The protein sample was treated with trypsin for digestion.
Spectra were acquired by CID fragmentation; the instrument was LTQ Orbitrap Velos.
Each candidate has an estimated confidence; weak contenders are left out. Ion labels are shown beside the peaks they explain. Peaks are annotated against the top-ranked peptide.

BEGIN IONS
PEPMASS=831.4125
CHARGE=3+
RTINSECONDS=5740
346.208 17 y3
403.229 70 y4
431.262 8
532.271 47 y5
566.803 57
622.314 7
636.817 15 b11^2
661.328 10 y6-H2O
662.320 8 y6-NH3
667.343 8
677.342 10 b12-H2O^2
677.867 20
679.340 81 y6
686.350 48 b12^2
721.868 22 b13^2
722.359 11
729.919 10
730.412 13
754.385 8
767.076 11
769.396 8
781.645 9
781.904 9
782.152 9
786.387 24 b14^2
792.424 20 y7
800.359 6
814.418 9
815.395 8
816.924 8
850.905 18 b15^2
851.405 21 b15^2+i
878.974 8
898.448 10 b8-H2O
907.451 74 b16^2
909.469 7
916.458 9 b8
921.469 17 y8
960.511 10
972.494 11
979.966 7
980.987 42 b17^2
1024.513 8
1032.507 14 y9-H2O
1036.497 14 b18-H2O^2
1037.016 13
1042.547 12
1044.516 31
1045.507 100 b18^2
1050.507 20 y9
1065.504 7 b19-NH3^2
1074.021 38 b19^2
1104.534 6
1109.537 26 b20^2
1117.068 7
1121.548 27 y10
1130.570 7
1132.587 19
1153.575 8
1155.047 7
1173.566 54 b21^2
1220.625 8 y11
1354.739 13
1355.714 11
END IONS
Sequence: EMLRESGLDLQVAEELFEGAQK - 99%
Modifications: none | Mass error: -4.3 ppm | Share of listed intensity explained: 68% | Measured neutral mass: 2491.216 Da